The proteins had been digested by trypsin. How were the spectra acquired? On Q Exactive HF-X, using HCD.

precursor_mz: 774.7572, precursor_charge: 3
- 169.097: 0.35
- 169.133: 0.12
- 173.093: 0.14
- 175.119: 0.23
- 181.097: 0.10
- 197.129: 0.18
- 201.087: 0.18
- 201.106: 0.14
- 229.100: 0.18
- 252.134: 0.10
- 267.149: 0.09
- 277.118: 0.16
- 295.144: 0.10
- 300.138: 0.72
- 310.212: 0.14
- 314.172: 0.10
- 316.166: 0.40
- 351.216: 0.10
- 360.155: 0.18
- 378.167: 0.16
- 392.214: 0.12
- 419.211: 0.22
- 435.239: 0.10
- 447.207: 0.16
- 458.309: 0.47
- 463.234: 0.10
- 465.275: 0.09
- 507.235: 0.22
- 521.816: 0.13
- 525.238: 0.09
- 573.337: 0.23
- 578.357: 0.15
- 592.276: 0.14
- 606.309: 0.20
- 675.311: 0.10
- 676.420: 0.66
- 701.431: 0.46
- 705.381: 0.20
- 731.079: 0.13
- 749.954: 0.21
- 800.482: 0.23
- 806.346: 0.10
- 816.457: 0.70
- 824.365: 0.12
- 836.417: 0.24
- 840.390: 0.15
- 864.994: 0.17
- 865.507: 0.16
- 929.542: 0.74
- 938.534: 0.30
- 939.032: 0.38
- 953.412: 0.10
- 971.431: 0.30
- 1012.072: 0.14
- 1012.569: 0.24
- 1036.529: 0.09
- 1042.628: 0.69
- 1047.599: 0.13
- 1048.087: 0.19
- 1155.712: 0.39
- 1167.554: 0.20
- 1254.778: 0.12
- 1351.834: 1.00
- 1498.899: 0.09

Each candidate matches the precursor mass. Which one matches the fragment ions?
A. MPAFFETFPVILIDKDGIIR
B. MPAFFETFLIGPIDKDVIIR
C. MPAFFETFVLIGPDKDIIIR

Answer: A, MPAFFETFPVILIDKDGIIR. Totals of matched b and y ions: 27 for A, 15 for B and 15 for C.

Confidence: 99%
Marked peaks: 175.12 is y(1), 458.31 is y(4), 573.34 is y(5), 701.43 is y(6), 351.22 is y(6)++, 816.46 is y(7), 929.54 is y(8), 465.28 is y(8)++, 1042.63 is y(9), 521.82 is y(9)++, 1155.71 is y(10), 578.36 is y(10)++, 1254.78 is y(11), 1351.83 is y(12), 676.42 is y(12)++, 1498.90 is y(13), 749.95 is y(13)++, 800.48 is y(14)++, 864.99 is y(15)++, 938.53 is y(16)++, 1012.07 is y(17)++, 731.08 is y(19)+++, 229.10 is b(2), 300.14 is b(3), 447.21 is b(4), 824.37 is b(7), 971.43 is b(8), 1167.55 is b(10), 201.11 is a(2), 419.21 is a(4), 169.10 is int PA, 169.13 is int PV-CO, 197.13 is int PV, 267.15 is int FF-CO, 277.12 is int FE, 295.14 is int FF, 310.21 is int PVI, 316.17 is int PAF, 360.16 is int FET-H2O, 378.17 is int FET, 463.23 is int PAFF, 525.24 is int FFET, 592.28 is int PAFFE, 939.03 is y(16)++ isotope, 1012.57 is y(17)++ isotope
Probably co-isolated: EALMTTVHAMTATQMVVDGTSK, 3+, precursor 774.71. Ions: 201.09 is b(2), 314.17 is b(3), 392.21 is y(4), 606.31 is y(6), 705.38 is y(7), 836.42 is y(8)